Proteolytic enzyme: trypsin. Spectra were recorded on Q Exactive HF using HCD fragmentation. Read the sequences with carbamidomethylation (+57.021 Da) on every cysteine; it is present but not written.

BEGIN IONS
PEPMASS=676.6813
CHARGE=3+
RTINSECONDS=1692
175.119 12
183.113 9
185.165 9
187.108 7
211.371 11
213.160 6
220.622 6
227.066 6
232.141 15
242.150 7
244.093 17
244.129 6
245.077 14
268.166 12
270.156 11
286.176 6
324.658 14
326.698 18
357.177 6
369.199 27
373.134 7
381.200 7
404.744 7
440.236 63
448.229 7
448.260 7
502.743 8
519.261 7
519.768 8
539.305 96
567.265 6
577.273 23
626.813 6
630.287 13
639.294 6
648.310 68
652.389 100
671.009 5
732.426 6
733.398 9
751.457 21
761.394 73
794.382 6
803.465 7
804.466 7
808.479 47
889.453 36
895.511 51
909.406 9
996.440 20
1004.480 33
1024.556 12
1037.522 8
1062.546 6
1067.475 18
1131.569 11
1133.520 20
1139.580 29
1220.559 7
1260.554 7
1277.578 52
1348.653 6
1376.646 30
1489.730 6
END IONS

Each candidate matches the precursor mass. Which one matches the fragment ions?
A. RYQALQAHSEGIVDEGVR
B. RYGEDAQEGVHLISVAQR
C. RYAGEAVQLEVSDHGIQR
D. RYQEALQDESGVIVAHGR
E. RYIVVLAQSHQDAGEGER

Choice D, RYQEALQDESGVIVAHGR. b and y ions with a match: 3 for A, 1 for B, 5 for C, 32 for D and 1 for E.

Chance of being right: 99%
Labelled peaks:
| m/z | ion |
|---|---|
| 175.119 | y1 |
| 185.165 | int(VI-28) |
| 213.160 | int(VI) |
| 220.622 | y4^2+ |
| 227.066 | int(DE-18) |
| 232.141 | y2 |
| 242.150 | int(LQ) |
| 244.093 | int(QD) |
| 244.129 | int(SGV) |
| 245.077 | int(DE) |
| 270.156 | y5^2+ |
| 324.658 | b5^2+ |
| 326.698 | y6^2+ |
| 357.177 | int(LQD) |
| 369.199 | y3 |
| 373.134 | int(QDE) |
| 381.200 | b6^2+ |
| 404.744 | y8^2+ |
| 440.236 | y4 |
| 448.229 | b3 |
| 448.260 | y9^2+ |
| 502.743 | b8^2+ |
| 539.305 | y5 |
| 567.265 | b9^2+ |
| 577.273 | b4 |
| 639.294 | b11^2+ |
| 648.310 | b5 |
| 652.389 | y6 |
| 671.009 | prec-17^3+ |
| 733.398 | a6 |
| 751.457 | y7 |
| 761.394 | b6 |
| 808.479 | y8 |
| 889.453 | b7 |
| 895.511 | y9 |
| 1004.480 | b8 |
| 1024.556 | y10 |
| 1133.520 | b9 |
| 1139.580 | y11 |
| 1220.559 | b10 |
| 1260.554 | b11-17 |
| 1277.578 | b11 |
| 1348.653 | a12 |
| 1376.646 | b12 |
| 1489.730 | b13 |